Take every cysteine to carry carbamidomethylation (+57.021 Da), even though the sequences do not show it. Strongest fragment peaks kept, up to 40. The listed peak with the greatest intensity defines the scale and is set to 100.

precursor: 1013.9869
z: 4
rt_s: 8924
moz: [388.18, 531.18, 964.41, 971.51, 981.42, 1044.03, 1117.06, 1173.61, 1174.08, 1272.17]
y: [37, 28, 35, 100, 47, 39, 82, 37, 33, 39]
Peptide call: EQLNEFGYPGDTCPVIFGSALCALEGKQPEIGEEAVK (confidence 60%); alternatively another sequence or form (confidence 40%)
Precursor neutral mass: 4051.918 Da
Peak labels: 531.18 int. PGDTC; 964.41 b8-NH3; 971.51 y9; 981.42 b8; 1117.06 y21++; 1173.61 y22++

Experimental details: Sampled organism(s): Caenorhabditis elegans. Conditions of this sample: material: whole animals, neuronal proteins labelled by TurboID; genotype: pkc-1(nj3) loss of function; pan-neuronal TurboID; time: young adult; extract: streptavidin-enriched proteins, total peptides. The digest was prepared with trypsin. The instrument was Q Exactive HF, and the fragmentation method was HCD.